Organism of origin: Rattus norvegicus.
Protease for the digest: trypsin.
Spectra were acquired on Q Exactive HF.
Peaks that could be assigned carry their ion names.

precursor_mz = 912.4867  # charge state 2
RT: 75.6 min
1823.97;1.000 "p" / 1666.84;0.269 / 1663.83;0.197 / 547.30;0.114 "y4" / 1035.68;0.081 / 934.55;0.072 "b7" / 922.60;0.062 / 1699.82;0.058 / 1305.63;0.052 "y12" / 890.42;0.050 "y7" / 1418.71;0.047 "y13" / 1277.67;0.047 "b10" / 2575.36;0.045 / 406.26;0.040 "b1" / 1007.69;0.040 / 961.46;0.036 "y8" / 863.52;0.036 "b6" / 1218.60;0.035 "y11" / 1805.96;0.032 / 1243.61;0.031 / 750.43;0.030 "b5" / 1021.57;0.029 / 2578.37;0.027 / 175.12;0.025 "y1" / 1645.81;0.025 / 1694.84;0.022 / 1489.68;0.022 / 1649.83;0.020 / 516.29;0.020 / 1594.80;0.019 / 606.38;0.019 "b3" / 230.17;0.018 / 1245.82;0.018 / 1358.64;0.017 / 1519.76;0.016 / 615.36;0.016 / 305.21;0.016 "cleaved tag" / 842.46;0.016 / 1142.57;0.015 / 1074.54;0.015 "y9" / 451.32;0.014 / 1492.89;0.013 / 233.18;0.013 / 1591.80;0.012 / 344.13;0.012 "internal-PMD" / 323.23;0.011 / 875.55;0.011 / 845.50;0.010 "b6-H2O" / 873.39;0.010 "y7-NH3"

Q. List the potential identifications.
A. [TMTpro]-TLSGSIAPMDVC[Carbamidomethyl]IR, high, 99%
Likely co-fragmented peptide: [TMTpro]-K[TMTpro]ANIPIMDTGENPEVPFPR, 3+, precursor 911.83. Ions: y4 516.29, y5 615.36, b3 922.60, b4 1035.68, b6 1245.82